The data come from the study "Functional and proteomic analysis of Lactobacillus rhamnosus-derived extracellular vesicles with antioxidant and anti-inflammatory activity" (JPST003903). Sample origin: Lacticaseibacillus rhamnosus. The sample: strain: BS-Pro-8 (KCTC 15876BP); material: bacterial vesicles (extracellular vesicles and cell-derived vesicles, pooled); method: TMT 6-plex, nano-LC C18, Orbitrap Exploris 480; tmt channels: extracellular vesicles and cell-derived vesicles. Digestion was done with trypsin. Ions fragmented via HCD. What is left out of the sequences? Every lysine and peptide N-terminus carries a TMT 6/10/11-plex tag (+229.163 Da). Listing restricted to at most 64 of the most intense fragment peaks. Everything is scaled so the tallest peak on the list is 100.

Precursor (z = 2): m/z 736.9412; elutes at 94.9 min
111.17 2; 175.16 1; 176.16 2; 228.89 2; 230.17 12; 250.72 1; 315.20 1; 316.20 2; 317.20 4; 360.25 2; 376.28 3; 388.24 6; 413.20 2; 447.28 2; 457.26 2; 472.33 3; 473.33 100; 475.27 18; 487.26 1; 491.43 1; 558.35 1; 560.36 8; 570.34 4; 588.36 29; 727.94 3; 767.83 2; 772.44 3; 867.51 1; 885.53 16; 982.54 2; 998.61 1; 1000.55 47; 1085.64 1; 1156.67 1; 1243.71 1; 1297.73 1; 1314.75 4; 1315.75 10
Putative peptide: SASLPSLDPK
Match confidence: 99%
Mods: only the fixed ones | Molecular formula: C60[13C]8H115N13[15N]2O20 | Precursor error: +1.8 ppm | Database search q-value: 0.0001 | Measured neutral mass: 1471.868 Da | Residues whose order the peaks leave open: P5-S6
Fragment assignments:
111.17 2 <n/a>; 175.16 1 <n/a>; 176.16 2 <n/a>; 228.89 2 <n/a>; 230.17 12 <whole tag>; 250.72 1 <n/a>; 315.20 1 <n/a>; 316.20 2 <n/a>; 317.20 4 <b_1>; 360.25 2 <a_2>; 376.28 3 <y_1>; 388.24 6 <b_2>; 413.20 2 <PSLD internal>; 447.28 2 <a_3>; 457.26 2 <b_3-H2O>; 472.33 3 <n/a>; 473.33 100 <y_2>; 475.27 18 <b_3>; 487.26 1 <n/a>; 491.43 1 <n/a>; 558.35 1 <n/a>; 560.36 8 <a_4>; 570.34 4 <b_4-H2O>; 588.36 29 <b_4>; 727.94 3 <precursor-H2O 2+>; 767.83 2 <n/a>; 772.44 3 <b_6>; 867.51 1 <b_7-H2O>; 885.53 16 <b_7>; 982.54 2 <b_8-H2O>; 998.61 1 <y_7>; 1000.55 47 <b_8>; 1085.64 1 <y_8>; 1156.67 1 <y_9>; 1243.71 1 <n/a>; 1297.73 1 <n/a>; 1314.75 4 <n/a>; 1315.75 10 <n/a>